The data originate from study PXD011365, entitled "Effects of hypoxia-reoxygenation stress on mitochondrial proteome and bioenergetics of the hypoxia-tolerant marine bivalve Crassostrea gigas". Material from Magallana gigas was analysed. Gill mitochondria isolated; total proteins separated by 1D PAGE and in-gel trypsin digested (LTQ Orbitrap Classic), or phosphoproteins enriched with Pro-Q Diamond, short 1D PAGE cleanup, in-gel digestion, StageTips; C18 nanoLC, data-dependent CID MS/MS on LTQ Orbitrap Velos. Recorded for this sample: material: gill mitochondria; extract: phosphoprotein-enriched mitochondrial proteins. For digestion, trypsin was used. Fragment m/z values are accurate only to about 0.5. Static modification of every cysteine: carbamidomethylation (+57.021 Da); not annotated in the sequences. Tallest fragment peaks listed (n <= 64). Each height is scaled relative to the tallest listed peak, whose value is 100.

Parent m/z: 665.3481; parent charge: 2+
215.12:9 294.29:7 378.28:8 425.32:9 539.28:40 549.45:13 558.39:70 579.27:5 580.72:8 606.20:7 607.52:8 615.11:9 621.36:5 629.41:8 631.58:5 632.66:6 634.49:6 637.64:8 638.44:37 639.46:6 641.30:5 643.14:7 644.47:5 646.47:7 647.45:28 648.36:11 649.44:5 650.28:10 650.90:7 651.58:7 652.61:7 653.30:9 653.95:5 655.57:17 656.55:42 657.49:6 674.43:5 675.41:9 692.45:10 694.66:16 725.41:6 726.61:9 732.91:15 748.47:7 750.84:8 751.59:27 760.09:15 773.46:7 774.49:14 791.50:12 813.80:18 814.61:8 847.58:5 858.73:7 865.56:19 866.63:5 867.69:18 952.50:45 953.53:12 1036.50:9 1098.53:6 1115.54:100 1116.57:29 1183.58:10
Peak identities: 215.12 = b2 | 294.29 = y2 | 378.28 = b3 | 425.32 = y3 | 539.28 = y4 | 549.45 = y9-H2O^2 | 558.39 = y9^2 | 579.27 = b5 | 615.11 = y10^2 | 621.36 = y5-NH3 | 638.44 = y5 | 639.46 = y5 13C | 656.55 = prec-H2O^2 | 674.43 = b6-H2O | 675.41 = b6-NH3 | 692.45 = b6 | 751.59 = y6 | 773.46 = b7-H2O | 774.49 = b7-NH3 | 791.50 = b7 | 847.58 = y7-H2O | 865.56 = y7 | 866.63 = y7 13C | 952.50 = y8 | 953.53 = y8 13C | 1036.50 = b9 | 1098.53 = y9-NH3 | 1115.54 = y9 | 1116.57 = y9 13C | 1183.58 = b10
Putative peptide: TLYSNLVNMFK (0.99)
Mods: none | Elemental formula: C61H96N14O17S | Monoisotopic mass: 1328.6799 Da | Bonds covered: 10 of 10 | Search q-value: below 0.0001 | From protein: Methyltransferase FkbM domain-containing protein (CGI_10006333, K1PVI5) | Protein positions: 207-217 | Species: Magallana gigas | Residues whose order the peaks leave open: none